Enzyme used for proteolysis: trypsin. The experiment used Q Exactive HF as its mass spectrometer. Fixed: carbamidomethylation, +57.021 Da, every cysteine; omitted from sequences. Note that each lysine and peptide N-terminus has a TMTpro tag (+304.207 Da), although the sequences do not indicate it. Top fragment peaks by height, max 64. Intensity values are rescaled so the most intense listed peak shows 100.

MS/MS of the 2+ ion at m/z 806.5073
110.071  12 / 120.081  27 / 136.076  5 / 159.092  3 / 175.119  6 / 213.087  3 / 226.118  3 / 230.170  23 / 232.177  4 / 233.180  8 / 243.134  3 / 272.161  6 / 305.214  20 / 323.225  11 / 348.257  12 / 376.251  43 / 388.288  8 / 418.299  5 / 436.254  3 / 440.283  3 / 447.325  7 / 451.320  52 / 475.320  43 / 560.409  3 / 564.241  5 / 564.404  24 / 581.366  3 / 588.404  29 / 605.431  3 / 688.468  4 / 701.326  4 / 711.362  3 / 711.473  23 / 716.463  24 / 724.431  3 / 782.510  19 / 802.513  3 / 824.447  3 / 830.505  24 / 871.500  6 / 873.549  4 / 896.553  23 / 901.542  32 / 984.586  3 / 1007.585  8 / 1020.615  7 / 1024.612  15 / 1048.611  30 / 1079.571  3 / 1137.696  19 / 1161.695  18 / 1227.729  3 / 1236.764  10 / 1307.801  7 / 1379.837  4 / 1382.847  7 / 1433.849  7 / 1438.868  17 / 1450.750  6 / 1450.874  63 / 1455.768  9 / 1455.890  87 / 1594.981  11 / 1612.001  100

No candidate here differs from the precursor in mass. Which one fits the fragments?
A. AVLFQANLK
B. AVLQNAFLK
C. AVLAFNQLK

B; AVLQNAFLK. Totals of matched b and y ions: 10 for A, 16 for B and 10 for C.

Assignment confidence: confident, 99%
What each peak is: 1612.001 precursor; 451.320 y1; 475.320 b2; 376.251 b1; 901.542 b6; 1048.611 b7; 588.404 b3; 120.081 imm F; 716.463 b4; 830.505 b5; 564.404 y2; 711.473 y3; 896.553 y5; 305.214 cleaved tag; 1137.696 y7; 782.510 y4; 1161.695 b8; 1024.612 y6; 348.257 a1; 1236.764 y8; 1007.585 y6-NH3; 1020.615 a7; 447.325 a2; 688.468 a4; 873.549 a6; 802.513 a5; 560.409 a3